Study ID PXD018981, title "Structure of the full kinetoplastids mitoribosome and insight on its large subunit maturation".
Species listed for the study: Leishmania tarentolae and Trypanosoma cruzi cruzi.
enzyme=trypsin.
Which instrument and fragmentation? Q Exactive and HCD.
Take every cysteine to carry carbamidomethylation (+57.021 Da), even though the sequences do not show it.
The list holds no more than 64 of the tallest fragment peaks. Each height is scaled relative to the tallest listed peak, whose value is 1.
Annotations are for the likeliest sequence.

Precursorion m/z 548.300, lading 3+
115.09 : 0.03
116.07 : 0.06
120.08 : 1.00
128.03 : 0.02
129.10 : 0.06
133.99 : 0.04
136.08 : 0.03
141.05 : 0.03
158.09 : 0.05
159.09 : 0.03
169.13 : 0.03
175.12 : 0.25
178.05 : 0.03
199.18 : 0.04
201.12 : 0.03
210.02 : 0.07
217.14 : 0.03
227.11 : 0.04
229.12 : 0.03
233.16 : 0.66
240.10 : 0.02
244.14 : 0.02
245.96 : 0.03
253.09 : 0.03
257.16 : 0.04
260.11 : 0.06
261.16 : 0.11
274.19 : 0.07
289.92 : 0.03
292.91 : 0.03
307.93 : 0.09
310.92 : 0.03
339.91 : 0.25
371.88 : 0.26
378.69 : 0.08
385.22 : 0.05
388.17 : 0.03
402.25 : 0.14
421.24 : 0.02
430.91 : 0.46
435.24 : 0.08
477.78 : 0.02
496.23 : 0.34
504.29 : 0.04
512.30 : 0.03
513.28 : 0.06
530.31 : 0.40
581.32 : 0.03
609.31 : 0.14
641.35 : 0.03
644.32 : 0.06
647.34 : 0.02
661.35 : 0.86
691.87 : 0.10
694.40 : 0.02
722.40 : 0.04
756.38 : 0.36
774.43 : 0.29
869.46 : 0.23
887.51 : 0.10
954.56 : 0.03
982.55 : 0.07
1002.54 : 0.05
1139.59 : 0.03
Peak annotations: y1 = 175.12, y2 = 274.19, y3 = 402.25, y4 = 530.31, y5 = 661.35, y6 = 774.43, y7 = 887.51, y8 = 1002.54, y11^2+ = 691.87, b2 = 261.16, b4 = 504.29, b5 = 641.35, b6 = 756.38, b6^2+ = 378.69, b7 = 869.46, b7^2+ = 435.24, b8 = 982.55, y1-NH3 = 158.09, y2-NH3 = 257.16, y3-NH3 = 385.22, y4-NH3 = 513.28, y5-NH3 = 644.32, b4-NH3^2+ = 244.14, a2 = 233.16, a8 = 954.56, int(IS) = 201.12, int(DL) = 229.12, int(HD) = 253.09, int(MQ) = 260.11, int(MQQ) = 388.17, int(SRHD) = 496.23, F immonium = 120.08
Rank 1: FISRHDLIMQQVR (prob. 0.99)
PTMs: none
Formula: C72H119N23O19S
Calculated mass: 1641.8773 Da
Intensity explained: 73%
Bonds covered: 10 of 12
Protein match: Mitochondrial RNA binding complex 1 subunit (LtaPh_2119400, A0A640KLW5)
Location: 269-281
Protein's organism: Leishmania tarentolae